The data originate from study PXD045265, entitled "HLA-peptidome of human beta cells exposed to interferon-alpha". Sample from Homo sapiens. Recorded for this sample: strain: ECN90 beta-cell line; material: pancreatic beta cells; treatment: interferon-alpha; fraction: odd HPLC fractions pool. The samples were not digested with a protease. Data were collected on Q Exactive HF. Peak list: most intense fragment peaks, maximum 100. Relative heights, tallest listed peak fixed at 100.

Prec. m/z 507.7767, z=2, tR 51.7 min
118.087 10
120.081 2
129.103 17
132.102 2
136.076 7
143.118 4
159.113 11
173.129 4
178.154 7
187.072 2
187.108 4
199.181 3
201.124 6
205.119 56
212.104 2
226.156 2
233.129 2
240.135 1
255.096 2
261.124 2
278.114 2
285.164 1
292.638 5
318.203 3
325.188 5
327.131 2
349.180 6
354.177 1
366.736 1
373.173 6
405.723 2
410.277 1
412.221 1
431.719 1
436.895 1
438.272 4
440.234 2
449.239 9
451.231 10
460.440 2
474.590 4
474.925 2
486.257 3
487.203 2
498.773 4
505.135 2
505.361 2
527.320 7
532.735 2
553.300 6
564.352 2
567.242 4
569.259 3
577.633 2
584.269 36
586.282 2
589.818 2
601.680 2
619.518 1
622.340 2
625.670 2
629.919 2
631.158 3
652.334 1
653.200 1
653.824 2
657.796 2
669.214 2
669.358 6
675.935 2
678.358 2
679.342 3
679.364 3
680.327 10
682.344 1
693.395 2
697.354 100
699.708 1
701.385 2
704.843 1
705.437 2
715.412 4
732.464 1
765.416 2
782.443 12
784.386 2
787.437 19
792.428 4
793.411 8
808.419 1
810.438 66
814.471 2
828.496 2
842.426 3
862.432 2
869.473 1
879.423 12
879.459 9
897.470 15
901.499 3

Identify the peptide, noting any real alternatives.
KEDPNLISV
Est. probability: 0.99

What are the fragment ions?
118.087 [y1]; 173.129 [int IS-28]; 187.108 [y2-18]; 201.124 [int IS]; 205.119 [y2]; 212.104 [int PN]; 240.135 [b2-18]; 292.638 [b5^2+]; 318.203 [y3]; 325.188 [int PNL]; 327.131 [int DPN]; 349.180 [b6^2+]; 373.173 [b3]; 405.723 [b7^2+]; 438.272 [int PNLI]; 440.234 [b8-18^2+]; 449.239 [b8^2+]; 498.773 [prec-18^2+]; 527.320 [y5-18]; 567.242 [b5-17]; 584.269 [b5]; 669.358 [a6]; 679.342 [b6-18]; 680.327 [b6-17]; 697.354 [b6]; 782.443 [a7]; 792.428 [b7-18]; 793.411 [b7-17]; 810.438 [b7]; 869.473 [a8]; 879.459 [b8-18]; 897.470 [b8]